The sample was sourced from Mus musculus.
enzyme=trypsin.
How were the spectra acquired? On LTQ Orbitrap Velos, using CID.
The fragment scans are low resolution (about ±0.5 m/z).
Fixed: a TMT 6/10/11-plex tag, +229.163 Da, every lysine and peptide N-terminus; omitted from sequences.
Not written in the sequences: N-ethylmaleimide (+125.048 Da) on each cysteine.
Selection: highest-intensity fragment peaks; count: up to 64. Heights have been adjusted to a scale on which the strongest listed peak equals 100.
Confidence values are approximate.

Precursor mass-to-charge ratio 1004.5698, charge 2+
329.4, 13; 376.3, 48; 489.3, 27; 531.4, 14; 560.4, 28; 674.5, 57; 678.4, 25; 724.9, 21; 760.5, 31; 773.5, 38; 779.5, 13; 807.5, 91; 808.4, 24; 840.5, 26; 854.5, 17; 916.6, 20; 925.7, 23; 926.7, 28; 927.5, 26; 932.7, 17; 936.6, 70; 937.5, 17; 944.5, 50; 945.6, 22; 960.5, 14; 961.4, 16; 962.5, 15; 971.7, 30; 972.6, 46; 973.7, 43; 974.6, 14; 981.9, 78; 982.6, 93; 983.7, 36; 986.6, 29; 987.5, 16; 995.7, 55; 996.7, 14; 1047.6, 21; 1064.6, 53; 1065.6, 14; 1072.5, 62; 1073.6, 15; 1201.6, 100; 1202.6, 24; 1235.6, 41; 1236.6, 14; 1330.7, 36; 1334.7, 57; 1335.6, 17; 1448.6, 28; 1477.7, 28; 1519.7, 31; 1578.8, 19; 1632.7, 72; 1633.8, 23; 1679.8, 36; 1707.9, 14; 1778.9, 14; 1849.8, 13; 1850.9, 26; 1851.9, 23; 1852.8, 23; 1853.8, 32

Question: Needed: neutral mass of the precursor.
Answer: Neutral mass: 2007.125 Da; formula: (m/z − 1.00728) × 2.

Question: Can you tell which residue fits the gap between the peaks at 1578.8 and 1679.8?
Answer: For a gap of 101.0, the match is threonine (T), with residue mass 101.0.

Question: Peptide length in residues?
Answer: Length: 13 residues.

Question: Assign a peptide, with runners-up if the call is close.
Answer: VTTFEHQYVNAIK
P(correct): 0.99
Lower-ranked matches: none found

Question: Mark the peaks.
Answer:
  376.3 y1
  489.3 y2
  531.4 b3
  560.4 y3
  674.5 y4
  678.4 b4
  724.9 b10²⁺
  760.5 b11²⁺
  773.5 y5
  779.5 a5
  807.5 b5
  808.4 b5 iso1
  840.5 y12²⁺
  936.6 y6
  937.5 y6 iso1
  944.5 b6
  945.6 b6 iso1
  995.7 p-H2O²⁺
  1047.6 y7-NH3
  1064.6 y7
  1065.6 y7 iso1
  1072.5 b7
  1073.6 b7 iso1
  1201.6 y8
  1202.6 y8 iso1
  1235.6 b8
  1236.6 b8 iso1
  1330.7 y9
  1334.7 b9
  1335.6 b9 iso1
  1448.6 b10
  1477.7 y10
  1519.7 b11
  1578.8 y11
  1632.7 b12
  1633.8 b12 iso1
  1679.8 y12

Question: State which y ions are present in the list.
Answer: y1, y2, y3, y4, y5, y6, y7, y8, y9, y10, y11 and y12.

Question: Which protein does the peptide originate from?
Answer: Guanine nucleotide-binding protein subunit alpha-11 (Gna11, P21278), residues 121 to 133.

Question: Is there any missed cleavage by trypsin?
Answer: None present.

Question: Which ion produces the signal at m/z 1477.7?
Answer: What appears at m/z 1477.7 is y10, namely the last 10 residues (FEHQYVNAIK), charge 1+.